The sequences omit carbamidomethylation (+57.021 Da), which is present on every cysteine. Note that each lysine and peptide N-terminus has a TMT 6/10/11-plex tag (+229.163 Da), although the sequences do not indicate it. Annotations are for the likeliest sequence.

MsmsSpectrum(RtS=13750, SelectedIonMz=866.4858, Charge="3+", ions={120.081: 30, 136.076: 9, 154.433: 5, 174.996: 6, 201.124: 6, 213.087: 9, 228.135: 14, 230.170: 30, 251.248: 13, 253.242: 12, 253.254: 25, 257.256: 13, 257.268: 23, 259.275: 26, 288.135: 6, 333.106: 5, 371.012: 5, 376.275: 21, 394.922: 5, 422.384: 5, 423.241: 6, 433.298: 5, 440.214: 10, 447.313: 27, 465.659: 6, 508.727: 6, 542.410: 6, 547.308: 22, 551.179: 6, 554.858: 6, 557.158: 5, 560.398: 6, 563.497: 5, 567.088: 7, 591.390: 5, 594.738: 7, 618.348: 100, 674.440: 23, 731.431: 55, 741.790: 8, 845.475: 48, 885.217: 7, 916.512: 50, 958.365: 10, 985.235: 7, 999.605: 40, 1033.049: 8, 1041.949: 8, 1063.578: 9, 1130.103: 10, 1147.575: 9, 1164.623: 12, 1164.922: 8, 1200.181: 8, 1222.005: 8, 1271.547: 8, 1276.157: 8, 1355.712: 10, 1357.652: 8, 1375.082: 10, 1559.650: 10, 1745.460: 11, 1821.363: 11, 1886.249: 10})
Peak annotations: 376.275 (y1 +K), 447.313 (y2 +A), 560.398 (y3 +I), 674.440 (y4 +N), 999.605 (y7 +PDI), 547.308 (b3 +MSV), 618.348 (b4 +A), 731.431 (b5 +I), 845.475 (b6 +N), 916.512 (b7 +A), 1063.578 (b8 +F), 1164.623 (b9 +T), 201.124 (int TV), 213.087 (int PD), 228.135 (int IN), 440.214 (int PDIN), 120.081 (imm. F), 136.076 (imm. Y), 230.170 (tag ion)
Candidate: MSVAINAFTVTAYPDINIAK
How sure: secure, 99%
Mods: only the fixed ones
Molecular formula: C113[13C]8H195N25[15N]2O33S
Calculated mass: 2596.4340 Da
Backbone bonds with an ion: 12 of 19
Protein match: Vitellogenin (MGAL_10B083961, A0A8B6F3S5)
Location: 449-468
Organism: Mytilus galloprovincialis
Stretches of unproven order: M1-V3, V10-Y13, P14-I16

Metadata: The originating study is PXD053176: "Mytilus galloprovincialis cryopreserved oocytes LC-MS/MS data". The sample derives from Mytilus galloprovincialis. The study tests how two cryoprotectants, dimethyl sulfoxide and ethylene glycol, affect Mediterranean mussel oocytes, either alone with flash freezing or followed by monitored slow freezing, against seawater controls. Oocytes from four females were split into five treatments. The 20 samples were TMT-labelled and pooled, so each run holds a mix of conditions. Sample details: material: oocytes; multiplexed conditions: seawater control, DMSO 1.5 M, ethylene glycol 1.5 M, each cryoprotectant with flash freezing or monitored slow freezing; fraction: 8. The protease here was trypsin. Data were collected on LTQ Orbitrap Elite.